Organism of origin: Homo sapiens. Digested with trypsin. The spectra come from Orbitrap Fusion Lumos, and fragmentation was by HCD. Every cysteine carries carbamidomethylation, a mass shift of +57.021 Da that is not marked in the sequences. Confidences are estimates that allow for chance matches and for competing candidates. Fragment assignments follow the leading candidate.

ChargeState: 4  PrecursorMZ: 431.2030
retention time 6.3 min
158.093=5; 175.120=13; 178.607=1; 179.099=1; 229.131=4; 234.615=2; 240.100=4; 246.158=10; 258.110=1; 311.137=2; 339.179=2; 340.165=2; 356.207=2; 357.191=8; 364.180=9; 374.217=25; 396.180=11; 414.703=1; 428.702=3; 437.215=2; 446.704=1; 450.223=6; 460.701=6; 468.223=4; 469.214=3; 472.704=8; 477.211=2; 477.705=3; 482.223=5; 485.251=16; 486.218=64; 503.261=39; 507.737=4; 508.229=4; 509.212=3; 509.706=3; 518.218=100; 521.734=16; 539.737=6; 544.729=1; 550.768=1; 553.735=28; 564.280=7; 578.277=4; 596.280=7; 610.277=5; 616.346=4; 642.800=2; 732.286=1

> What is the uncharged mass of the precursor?
1720.783 Da, where the mass equals 4 times (m/z − 1.00728).

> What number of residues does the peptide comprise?
Residues: 14.

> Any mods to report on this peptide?
Affirmative: oxidation on M1.

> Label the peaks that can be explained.
y_1 +R = 175.12; y_2 +A = 246.16; y_3 +Q = 374.22; y_4 +E = 503.26; y_5 +L = 616.35; b_6 2+ = 396.18; b_7 2+ +E = 460.70; b_8 2+ +D = 518.22; b_9 2+ +A = 553.74; b_10 2+ +L = 610.28; y_1-NH3 = 158.09; y_2-NH3 = 229.13; y_3-H2O = 356.21; y_3-NH3 = 357.19; y_3-NH3 2+ = 179.10; y_4-H2O = 485.25; b_8-H2O 2+ = 509.21; b_8-NH3 2+ = 509.71; b_9-H2O 2+ = 544.73; internal-EQ-H2O = 240.10; internal-EQ = 258.11

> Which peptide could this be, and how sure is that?
M(+15.99)RSREDEDALEQAR [firm]